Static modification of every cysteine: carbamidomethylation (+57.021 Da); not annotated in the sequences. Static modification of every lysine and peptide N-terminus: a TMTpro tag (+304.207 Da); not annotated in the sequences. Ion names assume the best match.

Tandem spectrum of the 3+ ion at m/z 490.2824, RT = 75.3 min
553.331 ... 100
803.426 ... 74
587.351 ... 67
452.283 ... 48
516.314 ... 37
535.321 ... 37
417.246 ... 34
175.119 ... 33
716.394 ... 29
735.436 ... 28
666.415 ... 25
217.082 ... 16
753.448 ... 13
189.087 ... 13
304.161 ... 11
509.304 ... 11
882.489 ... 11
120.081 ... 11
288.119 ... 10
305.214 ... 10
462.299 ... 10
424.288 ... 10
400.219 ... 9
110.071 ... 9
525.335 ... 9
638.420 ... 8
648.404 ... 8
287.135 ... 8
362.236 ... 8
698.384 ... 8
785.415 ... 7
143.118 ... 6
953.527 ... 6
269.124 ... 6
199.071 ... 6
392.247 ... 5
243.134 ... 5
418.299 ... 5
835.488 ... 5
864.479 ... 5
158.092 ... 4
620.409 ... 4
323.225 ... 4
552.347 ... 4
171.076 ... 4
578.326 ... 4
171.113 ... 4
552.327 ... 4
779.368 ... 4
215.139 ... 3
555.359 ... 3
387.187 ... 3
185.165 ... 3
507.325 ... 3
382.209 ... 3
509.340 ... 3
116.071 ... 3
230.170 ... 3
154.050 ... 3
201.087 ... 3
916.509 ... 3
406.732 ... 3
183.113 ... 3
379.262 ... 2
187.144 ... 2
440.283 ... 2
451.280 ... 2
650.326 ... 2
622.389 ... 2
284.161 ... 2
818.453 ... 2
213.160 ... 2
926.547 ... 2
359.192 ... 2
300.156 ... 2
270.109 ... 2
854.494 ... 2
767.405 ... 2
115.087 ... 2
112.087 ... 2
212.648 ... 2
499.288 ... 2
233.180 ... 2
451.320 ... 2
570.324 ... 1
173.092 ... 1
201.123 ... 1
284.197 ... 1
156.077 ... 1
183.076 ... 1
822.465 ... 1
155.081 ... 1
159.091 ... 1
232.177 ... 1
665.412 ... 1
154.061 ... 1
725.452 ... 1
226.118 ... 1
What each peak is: 553.33 b2, 803.43 y7, 587.35 y5, 452.28 b1, 516.31 y4, 535.32 b2-H2O, 417.25 y3, 175.12 y1, 716.39 y6, 735.44 b4-H2O, 666.42 b3, 217.08 internal SE, 753.45 b4, 189.09 internal SE-CO, 304.16 y2, 882.49 b5, 120.08 imm(F), 288.12 internal SEA, 305.21 tag ion, 424.29 a1, 400.22 y3-NH3, 525.34 a2, 638.42 a3, 648.40 b3-H2O, 287.14 y2-NH3, 698.38 y6-H2O, 785.42 y7-H2O, 143.12 internal AV-CO, 953.53 b6, 199.07 internal SE-H2O, 243.13 internal LE, 864.48 b5-H2O, 158.09 y1-NH3, 171.11 internal AV, 215.14 internal TI, 387.19 internal SEAV, 185.17 internal VL-CO, 201.09 internal EA, 916.51 y8, 183.11 internal IS-H2O, 187.14 internal TI-CO, 213.16 internal VL, 300.16 internal EAV, 270.11 internal SEA-H2O, 854.49 a5, 112.09 imm(R-NH3), 499.29 y4-NH3, 570.32 y5-NH3, 173.09 internal EA-CO, 201.12 internal IS, 284.20 internal AVL, 183.08 internal EA-H2O, 725.45 a4
Candidate: FTISEAVLER [0.99]
Modifications: only the fixed ones
Calculated monoisotopic mass: 1467.8258 Da
Backbone bonds with an ion: 9 of 9
Source protein: LIM and calponin homology domains 1 (Limch1, A0A8I5XVC5)
Location: 900-909
Protein's organism: Rattus norvegicus
Precursor neutral mass: 1467.825 Da

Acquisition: This one is from Rattus norvegicus. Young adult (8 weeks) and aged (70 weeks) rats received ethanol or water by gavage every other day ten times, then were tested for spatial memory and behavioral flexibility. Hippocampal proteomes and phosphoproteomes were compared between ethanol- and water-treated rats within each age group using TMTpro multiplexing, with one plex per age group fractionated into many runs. The peptides come from proteins digested with trypsin. These spectra were measured on Q Exactive HF.